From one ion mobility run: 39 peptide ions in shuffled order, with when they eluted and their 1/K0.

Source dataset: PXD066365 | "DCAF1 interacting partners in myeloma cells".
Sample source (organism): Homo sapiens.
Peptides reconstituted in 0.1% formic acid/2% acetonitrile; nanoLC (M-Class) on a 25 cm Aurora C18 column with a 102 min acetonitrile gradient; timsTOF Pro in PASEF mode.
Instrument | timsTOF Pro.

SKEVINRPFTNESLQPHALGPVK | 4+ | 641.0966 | 62.0 min | 0.887
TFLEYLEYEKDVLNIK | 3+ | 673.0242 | 105.8 min | 0.930
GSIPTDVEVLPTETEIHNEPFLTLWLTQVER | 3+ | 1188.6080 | 112.5 min | 1.122
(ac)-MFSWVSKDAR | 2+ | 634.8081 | 90.7 min | 0.968
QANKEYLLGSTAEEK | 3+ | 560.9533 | 43.6 min | 0.826
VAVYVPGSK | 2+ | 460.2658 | 47.0 min | 0.775
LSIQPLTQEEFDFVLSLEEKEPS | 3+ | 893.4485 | 114.2 min | 1.071
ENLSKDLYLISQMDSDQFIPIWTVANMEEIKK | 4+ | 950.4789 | 112.4 min | 1.072
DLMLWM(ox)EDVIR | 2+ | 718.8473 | 99.8 min | 0.957
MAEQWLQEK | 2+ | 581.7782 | 57.4 min | 0.883
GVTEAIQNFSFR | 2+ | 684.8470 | 85.4 min | 0.943
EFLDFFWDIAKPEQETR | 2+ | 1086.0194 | 109.8 min | 1.204
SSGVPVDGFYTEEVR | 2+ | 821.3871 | 75.5 min | 1.028
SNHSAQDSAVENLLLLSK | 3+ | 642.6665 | 85.0 min | 0.892
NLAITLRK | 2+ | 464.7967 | 42.3 min | 0.808
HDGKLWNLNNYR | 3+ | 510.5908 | 55.4 min | 0.837
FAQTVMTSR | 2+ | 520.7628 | 41.8 min | 0.824
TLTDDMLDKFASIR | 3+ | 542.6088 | 94.7 min | 0.828
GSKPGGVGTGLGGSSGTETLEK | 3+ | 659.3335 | 45.6 min | 0.843
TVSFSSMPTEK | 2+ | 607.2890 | 55.3 min | 0.895
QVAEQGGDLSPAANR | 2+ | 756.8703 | 40.1 min | 0.963
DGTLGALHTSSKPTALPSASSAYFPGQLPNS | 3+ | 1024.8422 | 90.6 min | 1.025
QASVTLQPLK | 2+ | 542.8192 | 52.9 min | 0.839
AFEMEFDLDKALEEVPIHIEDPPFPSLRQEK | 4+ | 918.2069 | 110.5 min | 1.038
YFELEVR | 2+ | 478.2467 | 68.0 min | 0.846
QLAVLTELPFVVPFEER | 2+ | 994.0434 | 113.6 min | 1.145
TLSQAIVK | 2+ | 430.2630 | 40.4 min | 0.764
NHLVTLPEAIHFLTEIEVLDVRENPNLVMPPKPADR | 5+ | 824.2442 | 110.9 min | 1.025
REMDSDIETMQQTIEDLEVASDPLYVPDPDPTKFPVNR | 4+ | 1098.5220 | 111.3 min | 0.986
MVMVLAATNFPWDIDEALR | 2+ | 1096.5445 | 113.8 min | 1.216
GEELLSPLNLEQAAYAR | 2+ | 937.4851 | 96.8 min | 1.100
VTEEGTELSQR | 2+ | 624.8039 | 36.5 min | 0.892
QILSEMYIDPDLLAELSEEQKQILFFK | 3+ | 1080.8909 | 115.5 min | 1.234
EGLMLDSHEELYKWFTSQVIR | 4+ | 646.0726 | 106.0 min | 0.884
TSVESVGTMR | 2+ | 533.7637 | 40.9 min | 0.826
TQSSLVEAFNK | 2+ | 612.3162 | 58.5 min | 0.894
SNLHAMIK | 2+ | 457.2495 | 32.3 min | 0.798
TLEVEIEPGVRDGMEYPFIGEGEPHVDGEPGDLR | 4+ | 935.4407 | 96.8 min | 1.029
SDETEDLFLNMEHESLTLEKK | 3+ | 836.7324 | 94.4 min | 1.015